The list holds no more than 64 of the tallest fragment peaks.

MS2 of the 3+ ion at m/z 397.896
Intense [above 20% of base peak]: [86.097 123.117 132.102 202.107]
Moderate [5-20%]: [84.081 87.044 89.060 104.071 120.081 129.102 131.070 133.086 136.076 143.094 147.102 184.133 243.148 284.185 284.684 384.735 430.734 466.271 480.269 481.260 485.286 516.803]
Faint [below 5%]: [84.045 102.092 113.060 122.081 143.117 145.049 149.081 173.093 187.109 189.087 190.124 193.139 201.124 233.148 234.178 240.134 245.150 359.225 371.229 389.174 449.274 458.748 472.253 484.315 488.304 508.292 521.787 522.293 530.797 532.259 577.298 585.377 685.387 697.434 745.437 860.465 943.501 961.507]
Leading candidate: AERKFLDVTL (confidence 0.99)
Formula: C54H90N14O16
Explained intensity: 42%
Organism: Homo sapiens
Measured neutral mass: 1190.666 Da
Order not shown by the fragments: A1-K4, F5-L6
Peak identities:
132.102 → y1+
233.148 → y2+
485.286 → b4+
243.148 → b4++
745.437 → b6+
860.465 → b7+
430.734 → b7++
480.269 → b8++
530.797 → b9++
521.787 → b9-H2O++
173.093 → a2+
84.045 → imm E-H2O
84.081 → imm K-NH3
86.097 → imm L/I
120.081 → imm F
522.293 → b9-H2O++ iso1

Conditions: The sample comes from Homo sapiens. HLA class I peptides immunopurified from 1x10^9 cells with W6/32 antibody, eluted with 1% TFA, 5 kDa filtered; Reprosil C18-Aqua capillary column, 180 min 7-40% acetonitrile gradient, Q Exactive Plus data-dependent MS/MS. Recorded for this sample: strain: HMy2.C1R transfected with HLA-B*40:02; material: B lymphoblastoid cells; extract: HLA class I-bound peptides (W6/32 immunoaffinity, acid elution). No protease step here; the peptides were measured undigested. Acquired with HCD fragmentation.